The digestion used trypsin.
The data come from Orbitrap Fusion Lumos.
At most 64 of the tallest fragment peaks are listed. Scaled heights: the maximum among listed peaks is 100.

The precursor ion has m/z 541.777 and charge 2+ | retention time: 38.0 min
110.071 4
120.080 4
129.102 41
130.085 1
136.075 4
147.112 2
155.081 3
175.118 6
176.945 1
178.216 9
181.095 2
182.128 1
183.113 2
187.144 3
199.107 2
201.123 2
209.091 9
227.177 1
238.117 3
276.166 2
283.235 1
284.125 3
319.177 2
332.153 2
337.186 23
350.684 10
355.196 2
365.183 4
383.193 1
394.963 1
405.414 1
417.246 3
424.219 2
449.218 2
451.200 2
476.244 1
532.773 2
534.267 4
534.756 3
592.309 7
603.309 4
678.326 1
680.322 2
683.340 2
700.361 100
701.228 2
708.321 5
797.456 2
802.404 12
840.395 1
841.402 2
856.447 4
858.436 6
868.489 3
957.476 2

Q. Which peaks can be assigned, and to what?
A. y1 (175.118); y3 (417.246); y5 (603.309); y6 (700.361); y6^2+ (350.684); y8 (856.447); b3 (284.125); b4 (383.193); y6-17 (683.340); b2-18 (209.091); b4-18 (365.183); a2 (199.107); a4 (355.196); precursor-18^2+ (532.773); internal PG (155.081)

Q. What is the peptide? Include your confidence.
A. EPGVPGELER - high

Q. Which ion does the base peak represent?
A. The identity of the m/z 700.361 peak is y6: the last 6 residues (PGELER), charge 1+.